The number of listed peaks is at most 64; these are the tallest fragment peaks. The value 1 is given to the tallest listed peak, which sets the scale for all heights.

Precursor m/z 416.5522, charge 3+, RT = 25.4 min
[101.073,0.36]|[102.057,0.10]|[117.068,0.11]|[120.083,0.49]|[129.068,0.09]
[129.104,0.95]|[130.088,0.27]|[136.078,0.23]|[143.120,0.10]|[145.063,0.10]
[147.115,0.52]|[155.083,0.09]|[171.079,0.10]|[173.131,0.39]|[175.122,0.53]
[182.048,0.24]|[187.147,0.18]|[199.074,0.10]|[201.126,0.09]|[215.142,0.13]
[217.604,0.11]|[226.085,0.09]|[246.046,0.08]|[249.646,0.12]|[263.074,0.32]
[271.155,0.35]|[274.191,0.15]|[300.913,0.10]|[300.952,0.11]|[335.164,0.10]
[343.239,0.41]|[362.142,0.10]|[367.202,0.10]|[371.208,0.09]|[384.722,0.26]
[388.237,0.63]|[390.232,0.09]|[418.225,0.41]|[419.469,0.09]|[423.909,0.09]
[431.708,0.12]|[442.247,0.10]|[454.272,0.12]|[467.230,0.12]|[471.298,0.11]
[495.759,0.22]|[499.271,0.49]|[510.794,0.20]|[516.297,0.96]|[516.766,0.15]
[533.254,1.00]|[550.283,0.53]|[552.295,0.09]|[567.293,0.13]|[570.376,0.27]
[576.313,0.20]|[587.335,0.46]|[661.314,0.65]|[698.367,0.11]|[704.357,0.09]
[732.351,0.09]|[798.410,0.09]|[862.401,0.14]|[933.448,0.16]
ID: RNFDQAQNVR, high
Modified residues: none | Formula: C51H82N20O17 | Theoretical neutral mass: 1246.6167 Da | Mass error: +14.5 ppm | Bonds covered: 8 of 9 | Neutral mass: 1246.635 Da | Order taken from the database: R1-N2
Marked peaks:
101.07: Q immonium
120.08: F immonium
175.12: y1
271.16: b2
274.19: y2
371.21: y3-17
388.24: y3
390.23: a3
418.23: b3
499.27: y4-17
516.30: y4
533.25: b4
587.34: y5
661.31: b5
698.37: y6-17
704.36: a6
732.35: b6

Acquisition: Conditions of this sample: material: bacterial cells; medium: meat simulation medium; time: exponential growth phase. For digestion, trypsin was used. Acquisition: HCD on Q Exactive HF-X.